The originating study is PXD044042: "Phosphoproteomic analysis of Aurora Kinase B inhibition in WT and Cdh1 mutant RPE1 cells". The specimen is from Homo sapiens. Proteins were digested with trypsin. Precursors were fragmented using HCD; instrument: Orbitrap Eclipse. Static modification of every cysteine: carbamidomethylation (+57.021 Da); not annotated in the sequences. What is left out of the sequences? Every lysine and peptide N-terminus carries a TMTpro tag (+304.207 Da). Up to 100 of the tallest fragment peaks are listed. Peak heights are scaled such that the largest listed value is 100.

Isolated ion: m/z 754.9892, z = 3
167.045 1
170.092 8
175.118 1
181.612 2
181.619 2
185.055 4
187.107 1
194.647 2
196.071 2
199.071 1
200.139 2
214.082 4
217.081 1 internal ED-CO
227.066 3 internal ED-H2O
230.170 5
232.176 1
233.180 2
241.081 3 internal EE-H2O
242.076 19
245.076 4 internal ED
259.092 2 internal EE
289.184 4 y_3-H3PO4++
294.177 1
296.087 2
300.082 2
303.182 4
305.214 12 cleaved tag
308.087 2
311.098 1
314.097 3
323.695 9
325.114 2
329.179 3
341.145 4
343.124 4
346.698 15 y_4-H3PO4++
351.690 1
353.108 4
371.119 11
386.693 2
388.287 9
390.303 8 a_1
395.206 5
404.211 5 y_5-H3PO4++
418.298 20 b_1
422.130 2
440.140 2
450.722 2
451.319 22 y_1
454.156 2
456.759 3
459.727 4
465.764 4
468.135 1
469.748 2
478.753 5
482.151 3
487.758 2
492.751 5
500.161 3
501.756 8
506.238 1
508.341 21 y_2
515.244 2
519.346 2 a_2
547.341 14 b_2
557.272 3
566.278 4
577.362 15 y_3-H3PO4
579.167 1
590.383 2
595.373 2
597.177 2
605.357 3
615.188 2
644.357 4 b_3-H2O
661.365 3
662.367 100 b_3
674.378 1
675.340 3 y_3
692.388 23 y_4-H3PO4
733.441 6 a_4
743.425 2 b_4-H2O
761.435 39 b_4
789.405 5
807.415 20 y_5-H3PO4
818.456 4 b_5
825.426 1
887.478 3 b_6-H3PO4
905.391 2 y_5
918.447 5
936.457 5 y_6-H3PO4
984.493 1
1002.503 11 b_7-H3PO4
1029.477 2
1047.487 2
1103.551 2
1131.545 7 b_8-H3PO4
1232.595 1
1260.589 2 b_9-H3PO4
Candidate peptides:
#1 IEDVGS[Phospho]DEEDDS[Phospho]GK | very high
Mods: phosphorylation on S6 and phosphorylation on S12; Theoretical neutral mass: 2261.9475 Da; Explained intensity: 63%; Bonds covered: 9 of 13; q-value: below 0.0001; Neutral mass: 2261.946 Da; Order taken from the database: S6-E9